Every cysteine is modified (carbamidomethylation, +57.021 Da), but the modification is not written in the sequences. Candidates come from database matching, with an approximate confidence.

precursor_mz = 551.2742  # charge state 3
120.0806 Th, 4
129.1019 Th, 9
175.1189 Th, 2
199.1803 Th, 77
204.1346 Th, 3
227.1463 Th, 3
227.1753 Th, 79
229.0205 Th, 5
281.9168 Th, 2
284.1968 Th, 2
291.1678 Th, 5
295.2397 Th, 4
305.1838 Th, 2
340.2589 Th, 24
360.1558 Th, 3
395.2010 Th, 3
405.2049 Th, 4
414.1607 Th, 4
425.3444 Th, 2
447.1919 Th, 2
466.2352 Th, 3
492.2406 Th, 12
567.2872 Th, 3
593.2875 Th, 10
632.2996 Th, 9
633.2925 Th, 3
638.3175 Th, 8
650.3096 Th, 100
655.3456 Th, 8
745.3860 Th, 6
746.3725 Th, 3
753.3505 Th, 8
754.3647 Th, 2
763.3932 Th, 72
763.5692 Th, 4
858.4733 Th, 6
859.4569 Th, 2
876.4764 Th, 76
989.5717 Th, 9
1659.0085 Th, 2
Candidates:
- KIPDSNPFDATAGYR (confidence 90%)
Modified residues: none | Formula: C73H110N20O24 | Mass error: +0.4 ppm | Matched intensity: 7% | Cleavages seen: 7 of 14
Assigned peaks:
120.0806	immonium F
175.1189	y1
395.2010	y3
466.2352	y4
567.2872	y5
638.3175	y6
655.3456	b6
753.3505	y7
Likely co-fragmented peptide: LLLLGTSNSGK/2 at m/z 551.83, with y2 204.1346, b2 227.1753, y3 291.1678, b3 340.2589, y4 405.2049, y5 492.2406, y6 593.2875, y7 650.3096, y8 763.3932, y9 876.4764

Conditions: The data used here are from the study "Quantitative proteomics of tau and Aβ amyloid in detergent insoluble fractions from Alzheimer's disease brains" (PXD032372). Origin (species): Homo sapiens. Conditions of this sample: material: frontal cortex; clinical group: Alzheimer's disease. Digestion of the proteins employed trypsin. Note that the data were acquired on Orbitrap Eclipse with HCD fragmentation.